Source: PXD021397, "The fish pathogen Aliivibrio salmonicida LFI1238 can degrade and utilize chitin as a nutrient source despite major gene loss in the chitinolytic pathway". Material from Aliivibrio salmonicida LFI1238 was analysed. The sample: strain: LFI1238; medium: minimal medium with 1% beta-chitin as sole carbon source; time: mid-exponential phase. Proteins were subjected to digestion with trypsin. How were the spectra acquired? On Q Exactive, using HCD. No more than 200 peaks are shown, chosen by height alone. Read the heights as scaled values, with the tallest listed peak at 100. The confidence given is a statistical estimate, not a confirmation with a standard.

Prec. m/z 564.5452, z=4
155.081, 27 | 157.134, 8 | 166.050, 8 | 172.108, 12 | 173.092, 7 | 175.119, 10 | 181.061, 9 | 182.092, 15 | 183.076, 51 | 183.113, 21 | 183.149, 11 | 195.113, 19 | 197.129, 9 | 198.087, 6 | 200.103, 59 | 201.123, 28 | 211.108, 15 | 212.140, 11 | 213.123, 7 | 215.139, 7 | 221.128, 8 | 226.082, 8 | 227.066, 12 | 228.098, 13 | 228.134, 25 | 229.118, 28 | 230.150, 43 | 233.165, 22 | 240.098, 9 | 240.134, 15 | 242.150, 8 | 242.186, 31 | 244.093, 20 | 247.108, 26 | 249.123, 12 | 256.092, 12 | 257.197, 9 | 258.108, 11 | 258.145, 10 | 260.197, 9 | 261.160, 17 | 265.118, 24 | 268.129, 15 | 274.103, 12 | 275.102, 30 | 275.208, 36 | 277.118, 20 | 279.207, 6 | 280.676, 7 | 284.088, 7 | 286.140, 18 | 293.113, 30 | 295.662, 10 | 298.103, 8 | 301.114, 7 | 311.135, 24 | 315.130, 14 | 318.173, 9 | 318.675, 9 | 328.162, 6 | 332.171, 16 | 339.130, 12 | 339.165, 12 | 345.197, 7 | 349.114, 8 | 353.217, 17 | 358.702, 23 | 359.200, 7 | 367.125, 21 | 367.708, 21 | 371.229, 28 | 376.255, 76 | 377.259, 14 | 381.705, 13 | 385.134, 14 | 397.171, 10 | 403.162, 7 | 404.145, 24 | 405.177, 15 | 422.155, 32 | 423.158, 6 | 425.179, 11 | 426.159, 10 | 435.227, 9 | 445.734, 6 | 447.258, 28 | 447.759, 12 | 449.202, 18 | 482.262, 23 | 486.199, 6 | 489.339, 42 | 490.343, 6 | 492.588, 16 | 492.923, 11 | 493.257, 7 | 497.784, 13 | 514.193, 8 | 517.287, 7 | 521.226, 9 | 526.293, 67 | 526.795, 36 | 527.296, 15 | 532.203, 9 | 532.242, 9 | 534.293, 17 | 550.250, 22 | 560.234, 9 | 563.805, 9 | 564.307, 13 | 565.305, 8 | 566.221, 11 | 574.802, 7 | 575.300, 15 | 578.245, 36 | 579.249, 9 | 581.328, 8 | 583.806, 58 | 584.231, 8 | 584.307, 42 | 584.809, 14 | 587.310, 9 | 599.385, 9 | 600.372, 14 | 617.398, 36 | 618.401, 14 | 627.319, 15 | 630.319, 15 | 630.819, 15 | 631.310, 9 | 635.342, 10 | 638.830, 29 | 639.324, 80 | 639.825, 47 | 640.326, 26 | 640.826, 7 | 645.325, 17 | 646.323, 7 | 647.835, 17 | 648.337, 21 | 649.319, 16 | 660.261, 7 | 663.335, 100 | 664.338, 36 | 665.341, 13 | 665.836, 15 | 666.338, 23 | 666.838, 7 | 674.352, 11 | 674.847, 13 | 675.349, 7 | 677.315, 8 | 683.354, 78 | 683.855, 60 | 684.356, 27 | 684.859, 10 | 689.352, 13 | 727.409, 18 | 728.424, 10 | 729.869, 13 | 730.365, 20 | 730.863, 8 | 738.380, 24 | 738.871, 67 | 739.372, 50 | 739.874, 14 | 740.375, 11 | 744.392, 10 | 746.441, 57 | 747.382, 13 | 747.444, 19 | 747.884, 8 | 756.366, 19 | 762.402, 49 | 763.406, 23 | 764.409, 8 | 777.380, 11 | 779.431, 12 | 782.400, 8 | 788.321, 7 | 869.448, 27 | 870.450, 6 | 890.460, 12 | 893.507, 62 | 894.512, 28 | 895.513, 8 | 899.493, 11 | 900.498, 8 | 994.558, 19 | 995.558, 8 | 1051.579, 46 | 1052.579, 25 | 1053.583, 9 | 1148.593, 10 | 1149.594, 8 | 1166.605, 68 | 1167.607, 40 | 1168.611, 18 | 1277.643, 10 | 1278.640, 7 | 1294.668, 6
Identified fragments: 172.108 [internal-QA-CO], 197.129 [internal-IT-H2O], 200.103 [internal-QA], 201.123 [internal-EV-CO], 211.108 [internal-EV-H2O], 212.140 [internal-TK-H2O], 215.139 [internal-IT], 221.128 [internal-TF-CO], 228.134 [internal-VQ], 229.118 [internal-EV], 230.150 [internal-TK], 240.098 [internal-EQ-H2O], 240.134 [internal-KE-H2O], 242.150 [internal-QI], 242.186 [b2+], 244.093 [internal-QD], 249.123 [internal-TF], 256.092 [internal-DGT-H2O], 257.197 [y2-H2O+], 258.108 [internal-EQ], 258.145 [internal-KE], 265.118 [internal-EY-CO], 274.103 [internal-DGT], 275.102 [internal-EY-H2O], 275.208 [y2+], 277.118 [internal-FE], 293.113 [internal-EY], 301.114 [internal-QDG], 315.130 [internal-AQD], 328.162 [internal-QAQ], 332.171 [b5++], 353.217 [b3-H2O+], 371.229 [b3+], 376.255 [y3+], 377.259 [y3+ isotope], 381.705 [b6++], 404.145 [internal-EYE-H2O], 405.177 [internal-FEQ], 422.155 [internal-EYE], 423.158 [internal-EYE isotope], 445.734 [b7++], 447.258 [y7++], 447.759 [y7++ isotope], 489.339 [y4+], 490.343 [y4+ isotope], 497.784 [y8++], 517.287 [y9-H2O++], 521.226 [internal-EYEV], 526.293 [y9++], 526.795 [y9++ isotope], 527.296 [y9++ 2nd isotope], 534.293 [b4+], 550.250 [internal-KEYE], 574.802 [y10-H2O++], 583.806 [y10++], 584.307 [y10++ isotope], 584.809 [y10++ 2nd isotope], 599.385 [y5-H2O+], 600.372 [y5-NH3+], 617.398 [y5+], 618.401 [y5+ isotope], 631.310 [b11++], 635.342 [a5+], 638.830 [y11-H2O++], 639.324 [y11-NH3++], 639.825 [y11-NH3++ isotope], 640.326 [y11-NH3++ 2nd isotope], 640.826 [y11-NH3++ 3rd isotope], 645.325 [b5-H2O+], 646.323 [b5-H2O+ isotope], 647.835 [y11++], 648.337 [y11++ isotope], 663.335 [b5+], 664.338 [b5+ isotope], 665.341 [b5+ 2nd isotope], 674.352 [y12-H2O++], 674.847 [y12-NH3++], 675.349 [y12-NH3++ isotope], 683.354 [y12++], 683.855 [y12++ isotope], 684.356 [y12++ 2nd isotope], 684.859 [y12++ 3rd isotope], 728.424 [y6-H2O+], 738.380 [y13-H2O++], 738.871 [y13-NH3++], 739.372 [y13-NH3++ isotope], 739.874 [y13-NH3++ 2nd isotope], 740.375 [y13-NH3++ 3rd isotope], 744.392 [b6-H2O+], 746.441 [y6+], 747.382 [y13++], 747.444 [y6+ isotope], 747.884 [y13++ isotope], 762.402 [b6+], 763.406 [b6+ isotope], 764.409 [b6+ 2nd isotope], 890.460 [b7+], 893.507 [y7+], 894.512 [y7+ isotope], 895.513 [y7+ 2nd isotope], 994.558 [y8+], 995.558 [y8+ isotope], 1051.579 [y9+], 1052.579 [y9+ isotope], 1053.583 [y9+ 2nd isotope], 1148.593 [y10-H2O+], 1149.594 [y10-H2O+ isotope], 1166.605 [y10+], 1167.607 [y10+ isotope], 1168.611 [y10+ 2nd isotope], 1277.643 [y11-NH3+], 1278.640 [y11-NH3+ isotope], 1294.668 [y11+]
Leading candidate: LKEYEVQAQDGTFEQITKK
Confidence in the match: 0.99
Modifications: none | Molecular formula: C100H159N25O34 | Calculated monoisotopic mass: 2254.1481 Da | Matched intensity: 70% | Bonds covered: 16 of 18 | Observed mass: 2254.152 Da | Residues the ladder does not order: L1-K2